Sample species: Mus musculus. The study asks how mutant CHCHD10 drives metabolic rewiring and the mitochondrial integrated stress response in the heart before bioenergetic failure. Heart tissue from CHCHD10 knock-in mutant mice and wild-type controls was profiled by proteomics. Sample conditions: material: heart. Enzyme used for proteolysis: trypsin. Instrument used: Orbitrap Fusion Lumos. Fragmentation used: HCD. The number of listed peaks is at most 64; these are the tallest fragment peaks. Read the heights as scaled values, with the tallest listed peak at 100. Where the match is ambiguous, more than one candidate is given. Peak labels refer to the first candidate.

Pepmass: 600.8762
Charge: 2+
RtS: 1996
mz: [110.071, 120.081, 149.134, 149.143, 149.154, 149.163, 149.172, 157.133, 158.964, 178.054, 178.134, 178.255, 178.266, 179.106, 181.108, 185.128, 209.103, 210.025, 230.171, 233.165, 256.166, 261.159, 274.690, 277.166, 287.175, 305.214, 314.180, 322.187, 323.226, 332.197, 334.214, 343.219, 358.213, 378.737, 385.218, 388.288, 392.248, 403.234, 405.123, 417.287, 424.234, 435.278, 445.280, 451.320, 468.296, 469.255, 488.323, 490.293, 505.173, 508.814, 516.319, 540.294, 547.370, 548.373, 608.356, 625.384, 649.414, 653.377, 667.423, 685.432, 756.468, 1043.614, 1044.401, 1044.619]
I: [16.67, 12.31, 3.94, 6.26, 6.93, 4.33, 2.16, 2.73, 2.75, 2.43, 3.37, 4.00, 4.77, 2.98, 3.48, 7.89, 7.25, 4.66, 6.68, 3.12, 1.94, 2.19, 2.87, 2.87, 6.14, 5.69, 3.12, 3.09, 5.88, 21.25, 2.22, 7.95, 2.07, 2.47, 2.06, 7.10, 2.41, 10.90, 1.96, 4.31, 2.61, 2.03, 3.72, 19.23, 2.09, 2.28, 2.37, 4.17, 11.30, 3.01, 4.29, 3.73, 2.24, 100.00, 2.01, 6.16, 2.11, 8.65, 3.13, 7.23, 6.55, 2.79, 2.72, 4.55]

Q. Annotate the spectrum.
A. 451.320 y1 +K(tmtpro); 548.373 y2 +P; 685.432 y3 +H; 756.468 y4 +A; 378.737 y4^2+; 435.278 y5^2+ +I; 508.814 y6^2+ +F; 185.128 b2 +LA; 332.197 b3 +F; 445.280 b4 +I; 516.319 b5 +A; 653.377 b6 +H; 667.423 y3-H2O; 157.133 a2; 417.287 a4; 488.323 a5; 625.384 a6; 181.108 int(AH-CO); 209.103 int(AH); 233.165 int(FI-CO); 261.159 int(FI); 322.187 int(IAH); 403.234 int(AFIA); 469.255 int(FIAH); 110.071 imm(H); 120.081 imm(F); 305.214 whole tag

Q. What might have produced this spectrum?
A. LAFIAHPK(tmtpro) (almost certain, 99%)